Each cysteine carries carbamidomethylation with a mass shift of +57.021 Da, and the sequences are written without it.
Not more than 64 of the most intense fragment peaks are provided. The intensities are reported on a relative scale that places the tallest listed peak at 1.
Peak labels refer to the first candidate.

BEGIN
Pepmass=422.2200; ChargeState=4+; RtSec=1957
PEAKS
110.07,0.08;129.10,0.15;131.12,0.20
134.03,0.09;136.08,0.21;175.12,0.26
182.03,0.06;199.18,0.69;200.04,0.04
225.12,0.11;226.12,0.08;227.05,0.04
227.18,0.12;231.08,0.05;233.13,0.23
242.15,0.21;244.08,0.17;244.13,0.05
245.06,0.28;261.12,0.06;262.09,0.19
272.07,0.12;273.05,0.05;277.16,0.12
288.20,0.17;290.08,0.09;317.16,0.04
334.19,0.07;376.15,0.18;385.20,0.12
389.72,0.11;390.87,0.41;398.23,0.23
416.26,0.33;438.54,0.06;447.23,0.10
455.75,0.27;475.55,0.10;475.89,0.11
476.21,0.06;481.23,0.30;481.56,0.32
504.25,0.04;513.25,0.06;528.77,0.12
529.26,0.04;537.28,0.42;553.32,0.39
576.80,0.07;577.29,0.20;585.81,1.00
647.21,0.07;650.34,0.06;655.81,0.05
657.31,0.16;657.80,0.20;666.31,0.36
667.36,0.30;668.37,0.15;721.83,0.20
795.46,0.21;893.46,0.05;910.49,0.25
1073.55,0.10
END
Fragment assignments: {"y1": 175.12, "y2": 288.20, "y3": 416.26, "y4": 553.32, "y4 2+": 277.16, "y5": 667.36, "y5 2+": 334.19, "y6": 795.46, "y6 2+": 398.23, "y7": 910.49, "y7 2+": 455.75, "y8": 1073.55, "y8 2+": 537.28, "y9 2+": 585.81, "y9 3+": 390.87, "b2": 227.18, "b12 3+": 504.25, "y5-NH3": 650.34, "y6-NH3 2+": 389.72, "y7-NH3": 893.46, "y7-NH3 2+": 447.23, "y8-NH3 2+": 528.77, "y9-H2O 2+": 576.80, "y9-NH3 2+": 577.29, "y10-NH3 2+": 657.31, "a2": 199.18, "PY-CO internal": 233.13, "LQ internal": 242.15, "DK internal": 244.13, "PY internal": 261.12, "PYD internal": 376.15, "immonium H": 110.07, "immonium Y": 136.08, "y10-NH3 2+ 13C": 657.80}
Peptide: LLQCPYDKNHQIR via the M+1 peak [85%] / LLQ[Deamidated]CPYDKNHQIR [5%]
Mods: only the fixed ones
Chemical formula: C73H117N23O21S
Matched intensity: 67%
Order taken from the database: Q3-C4

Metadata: Species sampled: Homo sapiens. Proteolysis was carried out with trypsin. Note that fragmentation was by HCD.